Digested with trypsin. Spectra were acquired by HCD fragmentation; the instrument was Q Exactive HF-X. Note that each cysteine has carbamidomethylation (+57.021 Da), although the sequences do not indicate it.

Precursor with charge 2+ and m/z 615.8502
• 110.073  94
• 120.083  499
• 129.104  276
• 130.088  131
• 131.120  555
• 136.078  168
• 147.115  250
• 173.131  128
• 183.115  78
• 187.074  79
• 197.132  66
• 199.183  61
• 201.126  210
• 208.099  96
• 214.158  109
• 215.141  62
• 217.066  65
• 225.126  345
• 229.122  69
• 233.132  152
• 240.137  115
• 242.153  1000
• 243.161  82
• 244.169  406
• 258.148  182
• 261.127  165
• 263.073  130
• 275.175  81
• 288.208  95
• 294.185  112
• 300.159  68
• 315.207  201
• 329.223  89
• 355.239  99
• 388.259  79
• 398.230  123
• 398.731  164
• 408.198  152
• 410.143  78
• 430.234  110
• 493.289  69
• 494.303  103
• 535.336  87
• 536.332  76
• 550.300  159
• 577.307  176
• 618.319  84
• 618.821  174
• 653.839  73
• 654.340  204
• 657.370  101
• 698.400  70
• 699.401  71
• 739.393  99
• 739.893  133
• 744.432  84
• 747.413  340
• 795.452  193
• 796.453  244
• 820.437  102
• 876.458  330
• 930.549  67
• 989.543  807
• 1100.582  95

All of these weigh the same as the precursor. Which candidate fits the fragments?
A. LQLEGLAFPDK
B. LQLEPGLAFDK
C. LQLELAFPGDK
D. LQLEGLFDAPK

D; LQLEGLFDAPK. Matching b and y ions: 7 for A, 6 for B, 6 for C and 10 for D.

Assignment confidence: near certain
Explained peaks: immonium F 120.083, y1-18 129.104, y1-17 130.088, y1 147.115, internal EG 187.074, a2 214.158, b2-17 225.126, b2 242.153, y2 244.169, internal LEG 300.159, y3 315.207, b3 355.239, y4 430.234, y10-18^2 550.300, y5 577.307, y7 747.413, y8 876.458, y9 989.543, y10-17 1100.582
Probably co-isolated: VTGVFLTHGHADAIGALPYFLQK, charge 4, m/z 614.59; its peaks: b2 201.126, b3 258.148, y2 275.175, y3 388.259, y5 698.400, y6 795.452